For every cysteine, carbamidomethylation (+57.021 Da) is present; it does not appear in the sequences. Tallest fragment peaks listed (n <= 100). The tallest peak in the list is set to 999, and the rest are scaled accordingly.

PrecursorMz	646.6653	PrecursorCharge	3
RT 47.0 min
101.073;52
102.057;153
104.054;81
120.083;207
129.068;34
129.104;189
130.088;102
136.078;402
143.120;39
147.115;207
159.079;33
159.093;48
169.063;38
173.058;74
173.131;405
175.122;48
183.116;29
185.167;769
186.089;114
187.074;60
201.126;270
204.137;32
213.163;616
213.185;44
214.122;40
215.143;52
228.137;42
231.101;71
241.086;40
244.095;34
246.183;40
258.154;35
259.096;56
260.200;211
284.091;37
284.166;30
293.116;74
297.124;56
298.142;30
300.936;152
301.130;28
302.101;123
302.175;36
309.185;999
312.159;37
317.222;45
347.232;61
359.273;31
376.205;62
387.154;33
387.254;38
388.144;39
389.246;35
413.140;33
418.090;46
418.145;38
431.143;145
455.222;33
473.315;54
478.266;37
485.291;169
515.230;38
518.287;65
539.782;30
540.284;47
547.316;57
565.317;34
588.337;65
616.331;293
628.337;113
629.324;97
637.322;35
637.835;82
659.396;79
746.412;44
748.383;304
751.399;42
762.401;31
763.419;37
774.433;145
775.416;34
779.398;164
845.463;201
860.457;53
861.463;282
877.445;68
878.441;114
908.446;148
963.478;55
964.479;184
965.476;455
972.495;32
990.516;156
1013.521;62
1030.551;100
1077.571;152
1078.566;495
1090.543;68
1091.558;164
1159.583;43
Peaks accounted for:
147.115  y1 +K
260.200  y2 +L
359.273  y3 +V
473.315  y4 +N
659.396  y5 +W
774.433  y6 +D
845.463  y7 +A
1030.551  y9 +GQ
1159.583  y10 +E
485.291  b4
616.331  b5 +M
779.398  b6 +Y
908.446  b7 +E
129.104  y1-H2O
130.088  y1-NH3
1013.521  y9-NH3
588.337  a5
751.399  a6
515.230  internal-DWNV
101.073  imm Q
102.057  imm E
104.054  imm M
136.078  imm Y
159.093  imm W
Proposed peptide: TRVQMYEGQADWNVLK (99%)
Theoretical neutral mass: 1936.9465 Da; Error: +14.2 ppm; Explained intensity: 26%; Bond coverage: 11 of 15; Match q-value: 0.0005; Species: Carnobacterium divergens; Order taken from the database: T1-Q4, G8-Q9

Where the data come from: Conditions of this sample: material: bacterial cells; medium: meat simulation medium; time: exponential growth phase. Digest: trypsin. Fragment spectra were generated by HCD and measured on Q Exactive HF-X.